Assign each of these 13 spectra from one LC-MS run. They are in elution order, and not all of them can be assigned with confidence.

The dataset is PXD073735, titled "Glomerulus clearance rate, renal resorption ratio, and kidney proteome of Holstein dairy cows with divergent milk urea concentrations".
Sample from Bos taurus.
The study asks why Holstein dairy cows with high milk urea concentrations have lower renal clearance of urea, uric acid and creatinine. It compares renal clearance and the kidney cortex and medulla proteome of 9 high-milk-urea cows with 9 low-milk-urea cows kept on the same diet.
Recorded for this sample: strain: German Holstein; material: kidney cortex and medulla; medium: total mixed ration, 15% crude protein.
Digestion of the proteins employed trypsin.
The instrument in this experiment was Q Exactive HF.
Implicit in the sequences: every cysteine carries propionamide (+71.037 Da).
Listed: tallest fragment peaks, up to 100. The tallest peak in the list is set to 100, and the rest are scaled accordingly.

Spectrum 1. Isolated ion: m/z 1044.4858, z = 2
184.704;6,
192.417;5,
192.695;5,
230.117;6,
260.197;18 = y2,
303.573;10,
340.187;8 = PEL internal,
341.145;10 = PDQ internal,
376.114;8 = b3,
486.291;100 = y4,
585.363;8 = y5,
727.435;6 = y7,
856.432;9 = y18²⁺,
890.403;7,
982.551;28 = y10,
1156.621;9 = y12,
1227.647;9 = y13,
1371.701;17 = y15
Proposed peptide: MEDPDQGSASSPASAAVPELK selected as M+1
How sure: probable
Alternatives: none close
Modified residues: none; Matched intensity: 85%

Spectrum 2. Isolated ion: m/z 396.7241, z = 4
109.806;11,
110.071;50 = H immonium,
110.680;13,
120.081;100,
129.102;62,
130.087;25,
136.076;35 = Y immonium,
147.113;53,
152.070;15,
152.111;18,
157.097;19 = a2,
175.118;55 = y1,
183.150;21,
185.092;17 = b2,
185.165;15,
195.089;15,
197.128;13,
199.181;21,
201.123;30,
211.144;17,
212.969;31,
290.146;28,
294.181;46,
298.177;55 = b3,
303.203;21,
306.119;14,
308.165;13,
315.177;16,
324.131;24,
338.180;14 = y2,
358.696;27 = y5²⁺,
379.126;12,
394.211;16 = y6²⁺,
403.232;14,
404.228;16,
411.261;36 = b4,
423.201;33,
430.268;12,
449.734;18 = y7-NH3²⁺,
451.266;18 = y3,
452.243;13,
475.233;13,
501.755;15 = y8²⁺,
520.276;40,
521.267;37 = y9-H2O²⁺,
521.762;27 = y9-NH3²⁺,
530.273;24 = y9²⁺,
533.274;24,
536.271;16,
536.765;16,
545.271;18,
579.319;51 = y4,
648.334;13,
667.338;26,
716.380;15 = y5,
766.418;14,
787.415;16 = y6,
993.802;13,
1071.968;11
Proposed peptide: SPILLGSQAHQIYR selected as M+1
How sure: confident
Alternatives: none close
Modified residues: none; Matched intensity: 37%

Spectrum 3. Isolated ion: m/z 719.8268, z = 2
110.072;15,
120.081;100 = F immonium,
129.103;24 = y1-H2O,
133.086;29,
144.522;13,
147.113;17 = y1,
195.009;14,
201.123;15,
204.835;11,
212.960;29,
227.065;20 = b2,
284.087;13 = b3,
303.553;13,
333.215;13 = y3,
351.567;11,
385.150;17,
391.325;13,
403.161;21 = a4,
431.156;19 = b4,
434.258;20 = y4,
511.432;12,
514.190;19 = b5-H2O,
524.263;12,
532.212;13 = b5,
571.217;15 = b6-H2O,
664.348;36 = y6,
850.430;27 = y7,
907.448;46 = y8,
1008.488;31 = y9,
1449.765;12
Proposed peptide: EN(-17.03)GFTGWTETSVK
How sure: likely
Alternatives: none close

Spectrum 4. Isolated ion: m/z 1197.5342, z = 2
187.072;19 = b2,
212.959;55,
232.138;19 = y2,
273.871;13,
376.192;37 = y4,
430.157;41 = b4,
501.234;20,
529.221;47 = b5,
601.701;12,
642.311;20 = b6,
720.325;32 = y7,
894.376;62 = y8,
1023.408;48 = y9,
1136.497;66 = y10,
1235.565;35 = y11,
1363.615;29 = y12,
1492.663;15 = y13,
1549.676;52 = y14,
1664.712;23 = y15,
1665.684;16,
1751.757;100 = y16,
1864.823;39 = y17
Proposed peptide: GEQDVISDGEQVLECSQEGSGR selected as M+1
How sure: confident
Alternatives: none close
Modified residues: only the fixed ones; Matched intensity: 85%

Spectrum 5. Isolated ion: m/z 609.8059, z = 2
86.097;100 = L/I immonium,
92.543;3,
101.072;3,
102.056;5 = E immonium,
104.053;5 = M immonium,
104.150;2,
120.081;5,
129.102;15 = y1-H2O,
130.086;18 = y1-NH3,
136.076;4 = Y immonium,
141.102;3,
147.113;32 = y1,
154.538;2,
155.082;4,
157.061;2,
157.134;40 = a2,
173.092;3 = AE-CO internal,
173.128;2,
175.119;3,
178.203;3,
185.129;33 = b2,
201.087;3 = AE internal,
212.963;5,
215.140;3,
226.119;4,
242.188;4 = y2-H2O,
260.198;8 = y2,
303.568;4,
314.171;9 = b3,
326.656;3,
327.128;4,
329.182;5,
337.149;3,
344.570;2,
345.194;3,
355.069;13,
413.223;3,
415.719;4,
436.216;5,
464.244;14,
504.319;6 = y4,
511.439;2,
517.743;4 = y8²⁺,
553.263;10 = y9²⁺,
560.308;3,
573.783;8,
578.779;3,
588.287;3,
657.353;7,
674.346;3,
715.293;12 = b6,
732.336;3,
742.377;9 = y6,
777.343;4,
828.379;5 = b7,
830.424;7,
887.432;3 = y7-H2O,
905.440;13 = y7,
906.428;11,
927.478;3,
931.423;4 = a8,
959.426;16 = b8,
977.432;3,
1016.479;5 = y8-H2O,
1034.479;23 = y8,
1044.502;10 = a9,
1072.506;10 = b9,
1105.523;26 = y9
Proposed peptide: LAEYTDLMLK with a sodium ion in place of a proton (+21.982 Da); the site is not settled
How sure: probable
Alternatives: none close

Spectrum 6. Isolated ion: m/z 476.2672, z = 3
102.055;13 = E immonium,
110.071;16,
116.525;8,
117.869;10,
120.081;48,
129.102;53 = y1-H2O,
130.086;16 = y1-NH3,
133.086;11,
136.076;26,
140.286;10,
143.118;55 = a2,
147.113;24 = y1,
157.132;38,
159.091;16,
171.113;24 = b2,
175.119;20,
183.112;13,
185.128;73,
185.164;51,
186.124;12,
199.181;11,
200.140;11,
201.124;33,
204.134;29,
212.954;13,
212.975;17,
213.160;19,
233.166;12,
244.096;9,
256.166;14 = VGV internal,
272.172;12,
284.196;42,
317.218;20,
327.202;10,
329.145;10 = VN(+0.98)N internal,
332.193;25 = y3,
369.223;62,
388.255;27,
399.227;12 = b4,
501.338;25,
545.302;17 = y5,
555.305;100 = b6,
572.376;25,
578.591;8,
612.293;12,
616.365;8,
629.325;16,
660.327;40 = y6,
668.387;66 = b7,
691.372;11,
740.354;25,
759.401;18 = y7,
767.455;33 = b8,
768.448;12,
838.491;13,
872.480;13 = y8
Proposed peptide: GLEVGVLVN(+0.98)NVGQK
How sure: probable
Alternatives: none close
Modified residues: deamidation on N9; Matched intensity: 39%

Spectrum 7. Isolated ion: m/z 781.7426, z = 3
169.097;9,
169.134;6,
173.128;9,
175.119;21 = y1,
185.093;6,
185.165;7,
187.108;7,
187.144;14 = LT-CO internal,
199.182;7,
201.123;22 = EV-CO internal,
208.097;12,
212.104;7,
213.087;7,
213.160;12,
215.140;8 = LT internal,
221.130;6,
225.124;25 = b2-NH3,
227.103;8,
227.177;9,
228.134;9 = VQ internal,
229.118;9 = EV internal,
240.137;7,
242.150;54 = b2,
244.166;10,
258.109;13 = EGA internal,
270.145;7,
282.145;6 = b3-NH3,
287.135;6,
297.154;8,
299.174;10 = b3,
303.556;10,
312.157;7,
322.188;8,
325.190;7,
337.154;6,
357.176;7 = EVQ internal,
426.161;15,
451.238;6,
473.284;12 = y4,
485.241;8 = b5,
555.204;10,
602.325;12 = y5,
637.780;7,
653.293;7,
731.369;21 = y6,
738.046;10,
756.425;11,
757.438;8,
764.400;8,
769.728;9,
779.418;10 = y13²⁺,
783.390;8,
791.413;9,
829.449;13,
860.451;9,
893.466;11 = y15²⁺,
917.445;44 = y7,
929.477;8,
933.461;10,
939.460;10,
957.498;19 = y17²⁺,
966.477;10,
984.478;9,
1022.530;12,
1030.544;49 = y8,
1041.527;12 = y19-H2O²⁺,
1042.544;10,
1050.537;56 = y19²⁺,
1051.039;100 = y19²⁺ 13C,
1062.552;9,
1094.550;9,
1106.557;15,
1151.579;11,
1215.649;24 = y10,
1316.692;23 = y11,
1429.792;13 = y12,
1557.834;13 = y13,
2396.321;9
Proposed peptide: LQGEGAEVQLTGKIWEEANLR selected as M+2
How sure: confident
Alternatives: none close
Modified residues: none; Matched intensity: 58%

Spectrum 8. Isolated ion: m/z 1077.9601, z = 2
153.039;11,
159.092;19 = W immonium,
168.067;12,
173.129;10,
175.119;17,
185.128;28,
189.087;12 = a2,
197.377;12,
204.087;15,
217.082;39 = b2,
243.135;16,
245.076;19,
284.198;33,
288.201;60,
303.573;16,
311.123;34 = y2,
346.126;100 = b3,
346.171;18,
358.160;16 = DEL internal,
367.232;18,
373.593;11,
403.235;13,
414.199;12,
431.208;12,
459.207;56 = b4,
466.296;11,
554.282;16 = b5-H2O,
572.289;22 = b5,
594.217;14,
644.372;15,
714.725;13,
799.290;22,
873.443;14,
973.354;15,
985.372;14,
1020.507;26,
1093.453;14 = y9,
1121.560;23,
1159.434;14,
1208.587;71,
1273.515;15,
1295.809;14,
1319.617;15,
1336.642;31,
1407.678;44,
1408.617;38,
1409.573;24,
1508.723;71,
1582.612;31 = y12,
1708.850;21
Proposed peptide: TDELLCWEDSSGHWLYE selected as M+1
How sure: probable
Alternatives: none close
Modified residues: only the fixed ones; Matched intensity: 29%

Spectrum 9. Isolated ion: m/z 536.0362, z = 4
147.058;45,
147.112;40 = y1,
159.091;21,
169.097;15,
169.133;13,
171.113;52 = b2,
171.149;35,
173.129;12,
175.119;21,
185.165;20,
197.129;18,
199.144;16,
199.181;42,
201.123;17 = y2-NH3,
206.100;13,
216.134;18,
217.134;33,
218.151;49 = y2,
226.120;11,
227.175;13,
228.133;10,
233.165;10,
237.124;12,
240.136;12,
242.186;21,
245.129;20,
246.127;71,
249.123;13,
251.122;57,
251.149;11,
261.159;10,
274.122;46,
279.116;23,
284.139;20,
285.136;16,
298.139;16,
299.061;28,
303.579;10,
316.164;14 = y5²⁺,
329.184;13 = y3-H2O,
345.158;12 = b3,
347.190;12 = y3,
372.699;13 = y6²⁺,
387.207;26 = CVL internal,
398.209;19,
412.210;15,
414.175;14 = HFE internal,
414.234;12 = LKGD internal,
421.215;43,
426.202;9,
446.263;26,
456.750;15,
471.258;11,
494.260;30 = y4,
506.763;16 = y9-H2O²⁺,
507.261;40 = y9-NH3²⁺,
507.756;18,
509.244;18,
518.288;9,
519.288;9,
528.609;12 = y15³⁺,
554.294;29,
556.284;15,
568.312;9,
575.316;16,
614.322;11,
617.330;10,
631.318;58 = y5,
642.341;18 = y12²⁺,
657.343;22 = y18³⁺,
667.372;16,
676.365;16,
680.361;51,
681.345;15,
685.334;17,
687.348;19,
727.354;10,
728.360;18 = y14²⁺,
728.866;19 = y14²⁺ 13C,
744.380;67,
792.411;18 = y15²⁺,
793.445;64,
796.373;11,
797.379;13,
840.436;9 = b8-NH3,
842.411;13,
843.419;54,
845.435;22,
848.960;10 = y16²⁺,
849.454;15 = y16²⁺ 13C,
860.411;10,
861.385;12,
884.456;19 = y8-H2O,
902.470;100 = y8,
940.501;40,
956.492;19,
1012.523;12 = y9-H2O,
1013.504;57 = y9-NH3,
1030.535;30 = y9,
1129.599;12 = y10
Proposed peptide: AVCVLKGDGPVQGTIHFEAK selected as M+1
How sure: confident
Alternatives: none close
Modified residues: only the fixed ones; Matched intensity: 34%

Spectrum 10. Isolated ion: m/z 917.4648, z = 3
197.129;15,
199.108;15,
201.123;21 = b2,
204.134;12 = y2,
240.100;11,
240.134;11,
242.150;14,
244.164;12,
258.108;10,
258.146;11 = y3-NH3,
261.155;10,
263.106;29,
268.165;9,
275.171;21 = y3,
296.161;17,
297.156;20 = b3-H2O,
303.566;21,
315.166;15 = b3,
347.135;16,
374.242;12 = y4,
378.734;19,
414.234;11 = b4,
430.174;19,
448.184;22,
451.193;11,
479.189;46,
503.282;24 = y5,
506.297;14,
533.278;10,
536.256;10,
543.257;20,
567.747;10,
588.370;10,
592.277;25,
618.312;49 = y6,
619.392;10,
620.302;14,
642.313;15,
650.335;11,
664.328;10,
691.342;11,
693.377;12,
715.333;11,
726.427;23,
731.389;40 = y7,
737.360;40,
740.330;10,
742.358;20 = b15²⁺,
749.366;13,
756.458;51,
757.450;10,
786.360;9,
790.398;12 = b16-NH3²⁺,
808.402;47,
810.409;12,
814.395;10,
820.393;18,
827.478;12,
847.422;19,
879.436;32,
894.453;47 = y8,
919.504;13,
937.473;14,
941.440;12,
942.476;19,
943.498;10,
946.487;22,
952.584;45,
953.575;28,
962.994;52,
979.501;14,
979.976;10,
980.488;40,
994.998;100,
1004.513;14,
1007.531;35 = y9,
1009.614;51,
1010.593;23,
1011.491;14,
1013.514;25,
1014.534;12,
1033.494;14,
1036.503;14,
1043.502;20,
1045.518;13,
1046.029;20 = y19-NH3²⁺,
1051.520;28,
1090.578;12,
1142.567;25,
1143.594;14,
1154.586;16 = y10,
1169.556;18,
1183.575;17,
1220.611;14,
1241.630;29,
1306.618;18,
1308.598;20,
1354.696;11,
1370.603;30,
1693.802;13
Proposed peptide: VTNVGDGTTHSTALELFLYLN(+0.98)EVAGK
How sure: confident
Alternatives: none close
Modified residues: deamidation on N21; Matched intensity: 19%

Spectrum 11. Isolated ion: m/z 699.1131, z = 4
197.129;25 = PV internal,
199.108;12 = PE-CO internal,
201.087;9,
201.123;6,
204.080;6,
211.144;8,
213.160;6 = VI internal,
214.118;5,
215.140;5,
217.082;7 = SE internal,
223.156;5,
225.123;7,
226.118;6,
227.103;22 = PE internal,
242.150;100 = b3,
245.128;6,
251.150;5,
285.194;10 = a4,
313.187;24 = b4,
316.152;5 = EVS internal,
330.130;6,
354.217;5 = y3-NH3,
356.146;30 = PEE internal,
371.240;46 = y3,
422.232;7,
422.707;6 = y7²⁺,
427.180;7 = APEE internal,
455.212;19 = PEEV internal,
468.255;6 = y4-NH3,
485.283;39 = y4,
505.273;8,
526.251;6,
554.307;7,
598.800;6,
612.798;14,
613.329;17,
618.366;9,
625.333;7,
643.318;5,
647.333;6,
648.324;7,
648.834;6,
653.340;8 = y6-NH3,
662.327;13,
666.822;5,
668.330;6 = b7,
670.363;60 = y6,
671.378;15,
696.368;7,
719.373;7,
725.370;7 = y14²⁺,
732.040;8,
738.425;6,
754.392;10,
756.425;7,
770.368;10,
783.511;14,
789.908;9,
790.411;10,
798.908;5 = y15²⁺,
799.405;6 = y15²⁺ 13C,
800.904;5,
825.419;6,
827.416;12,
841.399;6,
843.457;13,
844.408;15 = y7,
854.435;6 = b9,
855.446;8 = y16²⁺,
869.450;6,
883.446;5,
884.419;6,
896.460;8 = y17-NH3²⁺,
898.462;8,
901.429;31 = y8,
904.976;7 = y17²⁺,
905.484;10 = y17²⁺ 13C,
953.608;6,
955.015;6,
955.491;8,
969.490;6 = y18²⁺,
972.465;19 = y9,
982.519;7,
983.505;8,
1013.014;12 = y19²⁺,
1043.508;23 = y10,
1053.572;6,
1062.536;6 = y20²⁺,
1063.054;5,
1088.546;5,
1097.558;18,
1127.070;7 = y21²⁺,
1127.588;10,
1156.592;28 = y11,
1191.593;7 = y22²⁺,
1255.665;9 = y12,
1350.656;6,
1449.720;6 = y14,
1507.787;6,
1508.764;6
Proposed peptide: AAVAPEEVSEVIFGHVLAAGCGQNPVR selected as M+2
How sure: confident
Alternatives: none close
Modified residues: only the fixed ones; Matched intensity: 59%

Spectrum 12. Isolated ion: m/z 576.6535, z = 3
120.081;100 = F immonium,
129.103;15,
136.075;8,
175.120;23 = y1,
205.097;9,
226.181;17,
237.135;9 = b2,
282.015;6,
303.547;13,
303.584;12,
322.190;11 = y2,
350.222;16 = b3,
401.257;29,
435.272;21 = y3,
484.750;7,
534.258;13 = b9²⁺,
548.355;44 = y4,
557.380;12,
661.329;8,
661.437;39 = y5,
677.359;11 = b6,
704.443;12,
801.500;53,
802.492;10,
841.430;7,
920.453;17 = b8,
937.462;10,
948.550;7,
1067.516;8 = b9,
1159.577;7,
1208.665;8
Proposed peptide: HVLPTEENFLLLFR
How sure: confident
Alternatives: none close
Modified residues: none; Matched intensity: 55%

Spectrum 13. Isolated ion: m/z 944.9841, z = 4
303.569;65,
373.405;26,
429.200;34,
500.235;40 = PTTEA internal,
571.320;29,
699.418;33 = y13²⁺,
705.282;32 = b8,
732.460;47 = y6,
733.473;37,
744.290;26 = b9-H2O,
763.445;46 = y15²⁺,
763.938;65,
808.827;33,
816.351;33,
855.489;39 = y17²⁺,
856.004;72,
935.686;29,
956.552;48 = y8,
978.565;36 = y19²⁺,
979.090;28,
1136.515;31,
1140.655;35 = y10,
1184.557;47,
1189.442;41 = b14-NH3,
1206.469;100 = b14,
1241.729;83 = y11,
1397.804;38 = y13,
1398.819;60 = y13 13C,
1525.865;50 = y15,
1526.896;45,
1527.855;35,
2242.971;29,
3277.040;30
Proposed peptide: M(+15.99)DGASGGLGSGDNAPTTEALFVALGAGVTALSHPLLYVK selected as M+3
How sure: probable
Alternatives: none close
Modified residues: oxidation on M1; Matched intensity: 53%